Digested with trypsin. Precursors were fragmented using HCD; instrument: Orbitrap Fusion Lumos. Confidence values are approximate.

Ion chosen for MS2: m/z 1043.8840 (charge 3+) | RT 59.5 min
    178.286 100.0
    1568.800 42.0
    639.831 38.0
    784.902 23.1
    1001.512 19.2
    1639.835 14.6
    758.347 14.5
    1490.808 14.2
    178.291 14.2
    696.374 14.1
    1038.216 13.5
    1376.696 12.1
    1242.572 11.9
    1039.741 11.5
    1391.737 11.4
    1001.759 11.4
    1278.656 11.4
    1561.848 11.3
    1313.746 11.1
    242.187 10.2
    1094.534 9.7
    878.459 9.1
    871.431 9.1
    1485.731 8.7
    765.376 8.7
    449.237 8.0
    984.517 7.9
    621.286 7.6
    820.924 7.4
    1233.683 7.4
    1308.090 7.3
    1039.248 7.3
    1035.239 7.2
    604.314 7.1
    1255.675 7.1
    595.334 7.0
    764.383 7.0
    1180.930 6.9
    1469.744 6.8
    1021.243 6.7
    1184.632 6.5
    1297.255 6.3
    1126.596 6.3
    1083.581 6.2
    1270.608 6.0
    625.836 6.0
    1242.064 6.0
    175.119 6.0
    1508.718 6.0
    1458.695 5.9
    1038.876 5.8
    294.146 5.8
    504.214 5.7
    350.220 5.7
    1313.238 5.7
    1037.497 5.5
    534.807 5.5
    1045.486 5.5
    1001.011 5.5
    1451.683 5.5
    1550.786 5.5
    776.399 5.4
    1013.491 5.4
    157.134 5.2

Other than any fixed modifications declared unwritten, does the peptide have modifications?
No reportable modification.

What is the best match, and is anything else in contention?
  SPAMQHLLSEIALVAPSEATVLIHGDSGTGK: 0.99

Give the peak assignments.
449.237 y5, 604.314 b11^2, 621.286 y7, 639.831 b12^2, 696.374 b13^2, 758.347 y8, 765.376 b7, 784.902 y16^2, 871.431 y9, 878.459 b8, 984.517 y10, 1038.216 prec-17^3, 1083.581 y11, 1094.534 b10, 1126.596 y23^2, 1184.632 y12, 1255.675 y13, 1278.656 b12, 1391.737 b13, 1490.808 b14, 1550.786 y16-18, 1561.848 b15, 1568.800 y16, 1639.835 y17

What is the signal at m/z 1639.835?
m/z: 1639.835 | Ion: y17 | Description: the last 17 residues (APSEATVLIHGDSGTGK), charge 1+

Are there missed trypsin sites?
None were missed.

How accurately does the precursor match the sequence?
Theory gives m/z 1043.8798; the error is then +4.0 ppm.